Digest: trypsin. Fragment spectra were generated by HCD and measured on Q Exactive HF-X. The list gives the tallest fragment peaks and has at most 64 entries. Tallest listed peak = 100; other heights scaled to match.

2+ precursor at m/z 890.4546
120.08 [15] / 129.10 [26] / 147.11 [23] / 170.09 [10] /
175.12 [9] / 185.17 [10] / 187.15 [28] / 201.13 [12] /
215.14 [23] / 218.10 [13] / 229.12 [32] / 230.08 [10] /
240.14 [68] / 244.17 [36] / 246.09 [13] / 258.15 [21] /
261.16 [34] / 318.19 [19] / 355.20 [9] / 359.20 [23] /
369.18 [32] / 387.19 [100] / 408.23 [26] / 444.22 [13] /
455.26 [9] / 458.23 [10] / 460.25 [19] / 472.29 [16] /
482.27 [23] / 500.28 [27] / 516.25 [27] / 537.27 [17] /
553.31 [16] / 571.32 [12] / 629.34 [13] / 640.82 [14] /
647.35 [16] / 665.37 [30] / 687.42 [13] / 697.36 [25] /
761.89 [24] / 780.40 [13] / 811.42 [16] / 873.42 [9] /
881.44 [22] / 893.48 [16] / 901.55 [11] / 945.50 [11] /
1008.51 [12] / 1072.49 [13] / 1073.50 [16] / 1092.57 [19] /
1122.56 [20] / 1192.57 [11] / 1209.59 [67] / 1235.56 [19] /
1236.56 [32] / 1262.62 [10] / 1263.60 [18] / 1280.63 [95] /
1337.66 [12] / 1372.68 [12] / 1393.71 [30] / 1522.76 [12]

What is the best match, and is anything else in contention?
GTVEIASNDLDKEFNK
Reliability: 99%

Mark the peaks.
387.19: b4, 1280.63: y11, 240.14: b3-H2O, 1209.59: y10, 261.16: y2, 229.12: internal-VE, 369.18: b4-H2O, 665.37: y5, 1393.71: y12, 500.28: b5, 408.23: y3, 129.10: y1-H2O, 697.36: y12(2+), 761.89: y13(2+), 482.27: b5-H2O, 147.11: y1, 359.20: a4, 881.44: p-H2O(2+), 258.15: b3, 1122.56: y9, 1263.60: y11-NH3, 537.27: y4, 893.48: y7, 553.31: b6-H2O, 811.42: y14(2+), 120.08: immonium F, 640.82: y11(2+), 780.40: y6, 571.32: b6, 1372.68: b13, 201.13: internal-TV, 1008.51: y8, 1522.76: y13, 1192.57: y10-NH3, 230.08: internal-ND, 1262.62: y11-H2O

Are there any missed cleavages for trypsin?
1 altogether: after K12.

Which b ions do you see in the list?
b3, b4, b5, b6 and b13.

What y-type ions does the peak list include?
y1, y2, y3, y4, y5, y6, y7, y8, y9, y10, y11, y12, y13 and y14.

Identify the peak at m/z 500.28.
m/z 500.28 is identified as b5, representing the first 5 residues (GTVEI), charge 1+.